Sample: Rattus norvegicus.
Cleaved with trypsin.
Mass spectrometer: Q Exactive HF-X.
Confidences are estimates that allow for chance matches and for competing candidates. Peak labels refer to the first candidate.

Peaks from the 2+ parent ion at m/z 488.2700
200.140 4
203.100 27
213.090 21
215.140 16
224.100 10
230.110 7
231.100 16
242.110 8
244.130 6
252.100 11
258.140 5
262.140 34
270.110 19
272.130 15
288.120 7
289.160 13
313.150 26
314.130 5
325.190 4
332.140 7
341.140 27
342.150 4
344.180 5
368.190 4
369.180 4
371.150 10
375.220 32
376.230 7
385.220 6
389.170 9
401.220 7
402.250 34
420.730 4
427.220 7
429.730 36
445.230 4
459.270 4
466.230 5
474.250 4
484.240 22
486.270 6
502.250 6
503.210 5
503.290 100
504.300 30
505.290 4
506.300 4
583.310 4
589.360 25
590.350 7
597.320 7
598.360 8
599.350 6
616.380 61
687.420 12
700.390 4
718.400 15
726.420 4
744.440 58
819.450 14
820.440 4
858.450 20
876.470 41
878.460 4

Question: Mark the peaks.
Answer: y2 at 262.140, y3 at 375.220, y5 at 589.360, y6 at 718.400, y7 at 819.450, y8 at 876.470, y2-H2O at 244.130, y6-H2O at 700.390, y7-H2O++ at 401.220, y8-H2O at 858.450, y8-H2O++ at 429.730, b4-H2O at 369.180, b6-H2O at 583.310, internal GTE-H2O at 270.110, internal GTE at 288.120, internal ETI at 344.180, internal GTET at 389.170, internal TETI at 445.230

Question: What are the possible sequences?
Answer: VGTETIIDK
Estimated confidence: confident, 99%
Other possibilities: none

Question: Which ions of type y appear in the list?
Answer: y2, y3, y5, y6, y7 and y8.

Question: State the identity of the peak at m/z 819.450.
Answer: The ion observed at m/z 819.450 is y7. It represents the last 7 residues (TETIIDK), charge 1+.

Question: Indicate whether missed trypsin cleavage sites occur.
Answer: There are none.

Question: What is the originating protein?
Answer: Hydroxymethylglutaryl-CoA synthase, mitochondrial (Hmgcs2, P22791), residues 129 to 137; it is shared, with other genes numbering 1.